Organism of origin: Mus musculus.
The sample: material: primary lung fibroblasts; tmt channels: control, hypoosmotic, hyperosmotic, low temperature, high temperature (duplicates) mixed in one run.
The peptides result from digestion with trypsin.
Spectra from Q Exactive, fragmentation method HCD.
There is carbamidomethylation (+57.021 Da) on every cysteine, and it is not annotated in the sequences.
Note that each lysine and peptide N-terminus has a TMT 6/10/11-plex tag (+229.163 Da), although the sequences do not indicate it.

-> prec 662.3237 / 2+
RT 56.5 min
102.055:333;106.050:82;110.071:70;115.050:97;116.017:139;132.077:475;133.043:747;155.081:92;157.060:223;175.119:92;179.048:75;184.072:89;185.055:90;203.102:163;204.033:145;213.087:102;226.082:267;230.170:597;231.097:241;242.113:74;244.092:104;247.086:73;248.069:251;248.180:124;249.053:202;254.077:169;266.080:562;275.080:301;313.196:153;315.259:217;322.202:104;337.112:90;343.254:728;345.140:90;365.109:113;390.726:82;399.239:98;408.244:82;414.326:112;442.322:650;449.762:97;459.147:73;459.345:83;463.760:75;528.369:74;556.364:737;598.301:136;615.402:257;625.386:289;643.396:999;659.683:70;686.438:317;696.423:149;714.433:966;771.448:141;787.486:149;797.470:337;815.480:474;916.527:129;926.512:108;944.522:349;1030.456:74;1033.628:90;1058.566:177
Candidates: {"LVNSATENCS": 0.99}
Formula: C50[13C]4H91N14[15N]O21S; Monoisotopic mass: 1322.6339 Da; Error: -0.8 ppm; Explained intensity: 75%; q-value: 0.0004; Protein match: Deubiquitinase OTUD6B (Otud6b, Q8K2H2); Location: 285-294; Protein's organism: Mus musculus; Precursor neutral mass: 1322.633 Da
Assigned peaks: Imm-E = 102.055, y1+ = 106.050, Imm-C(cam) = 133.043, TE-CO internal = 203.102, TE-H2O internal = 213.087, EN-H2O internal = 226.082, whole tag = 230.170, TE internal = 231.097, EN internal = 244.092, NC-CO internal = 247.086, y2-H2O+ = 248.069, y2+ = 266.080, NC internal = 275.080, a1+ = 315.259, b1+ = 343.254, TEN internal = 345.140, a2+ = 414.326, b2+ = 442.322, a3+ = 528.369, b3+ = 556.364, a4+ = 615.402, b4-H2O+ = 625.386, b4+ = 643.396, a5+ = 686.438, b5-H2O+ = 696.423, b5+ = 714.433, a6+ = 787.486, b6-H2O+ = 797.470, b6+ = 815.480, a7+ = 916.527, b7-H2O+ = 926.512, b7+ = 944.522, b8+ = 1058.566